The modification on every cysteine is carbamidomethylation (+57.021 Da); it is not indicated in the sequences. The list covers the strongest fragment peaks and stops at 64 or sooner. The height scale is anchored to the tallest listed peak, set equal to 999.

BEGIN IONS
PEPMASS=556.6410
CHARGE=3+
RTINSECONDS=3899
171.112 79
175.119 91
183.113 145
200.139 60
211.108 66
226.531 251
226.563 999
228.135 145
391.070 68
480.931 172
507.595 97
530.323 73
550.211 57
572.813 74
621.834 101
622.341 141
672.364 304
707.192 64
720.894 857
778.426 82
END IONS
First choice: LNPTVNDRLDEILR (strong, 90%)
PTMs: none; Calculated monoisotopic mass: 1666.9002 Da; Bond coverage: 5 of 13; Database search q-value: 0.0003; Protein: ABC transporter periplasmic binding protein, thiB subfamily (Ferpe_0223, H9UA31); Protein's organism: Fervidobacterium pennivorans
What each peak is: 175.119 y1, 200.139 a2, 211.108 b2-NH3, 228.135 b2, 480.931 y12³⁺, 530.323 y4, 621.834 y10²⁺, 622.341 y10²⁺ 13C, 672.364 y11²⁺, 720.894 y12²⁺

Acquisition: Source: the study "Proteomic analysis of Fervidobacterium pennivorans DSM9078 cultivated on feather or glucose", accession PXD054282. The sample was prepared from Fervidobacterium pennivorans DSM 9078. Sample conditions: strain: DSM 9078; genome: CP003260. Peptides were produced with trypsin as the protease. Spectrometer: Orbitrap Exploris 480.